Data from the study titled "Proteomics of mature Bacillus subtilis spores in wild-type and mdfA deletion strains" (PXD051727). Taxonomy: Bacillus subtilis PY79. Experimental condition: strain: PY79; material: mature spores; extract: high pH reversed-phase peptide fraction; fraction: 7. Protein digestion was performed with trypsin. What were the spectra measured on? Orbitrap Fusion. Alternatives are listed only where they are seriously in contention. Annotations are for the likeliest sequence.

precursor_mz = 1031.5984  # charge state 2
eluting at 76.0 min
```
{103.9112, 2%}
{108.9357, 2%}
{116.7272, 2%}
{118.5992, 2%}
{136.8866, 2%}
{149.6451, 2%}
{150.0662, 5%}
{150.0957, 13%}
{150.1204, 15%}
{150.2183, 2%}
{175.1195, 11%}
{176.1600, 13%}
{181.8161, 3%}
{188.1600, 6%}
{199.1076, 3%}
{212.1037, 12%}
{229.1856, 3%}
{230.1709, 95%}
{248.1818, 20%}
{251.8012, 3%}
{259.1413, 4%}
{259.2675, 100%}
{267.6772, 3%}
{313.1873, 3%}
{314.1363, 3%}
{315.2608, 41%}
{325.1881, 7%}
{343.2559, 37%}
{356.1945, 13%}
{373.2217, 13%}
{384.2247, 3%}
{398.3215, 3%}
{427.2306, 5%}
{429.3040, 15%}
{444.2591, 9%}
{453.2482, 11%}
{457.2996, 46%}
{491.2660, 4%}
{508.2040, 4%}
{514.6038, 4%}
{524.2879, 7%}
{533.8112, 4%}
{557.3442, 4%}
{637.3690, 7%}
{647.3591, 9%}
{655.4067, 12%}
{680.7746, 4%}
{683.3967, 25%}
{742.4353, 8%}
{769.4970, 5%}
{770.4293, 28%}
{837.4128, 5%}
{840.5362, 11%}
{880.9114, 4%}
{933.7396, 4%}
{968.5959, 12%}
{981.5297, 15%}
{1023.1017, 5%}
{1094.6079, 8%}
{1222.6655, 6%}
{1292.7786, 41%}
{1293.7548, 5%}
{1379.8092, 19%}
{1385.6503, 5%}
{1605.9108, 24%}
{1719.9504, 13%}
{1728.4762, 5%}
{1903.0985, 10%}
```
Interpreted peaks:
175.1195 y1 +R
373.2217 y3 +PT
444.2591 y4 +A
557.3442 y5 +I
769.4970 y7 +IV
840.5362 y8 +A
968.5959 y9 +Q
1292.7786 y12 +PNI
1379.8092 y13 +S
1605.9108 y15 +PE
1719.9504 y16 +N
343.2559 b1 +[+229.1629]-I
457.2996 b2 +N
683.3967 b4 +PE
770.4293 b5 +S
981.5297 b7 +PN
1094.6079 b8 +I
1222.6655 b9 +Q
259.1413 y2-NH3
356.1945 y3-NH3
427.2306 y4-NH3
315.2608 a1
429.3040 a2
742.4353 a5
199.1076 int. PT
212.1037 int. NP
313.1873 int. IQA
314.1363 int. PES
325.1881 int. PNI
453.2482 int. PNIQ
524.2879 int. PNIQA
637.3690 int. PNIQAI
230.1709 tag ion
ID: [+229.1629]-INPESPNIQAIVIAPTR
Confidence: high
Modified residues: a TMT 6/10/11-plex tag on the N-terminus
From protein: DEAD-box ATP-dependent RNA helicase CshA (cshA, P96614)
Residues: 65-81
Measured neutral mass: 2061.182 Da
Order taken from the database: P3-E4, P6-N7, I11-V12, P15-T16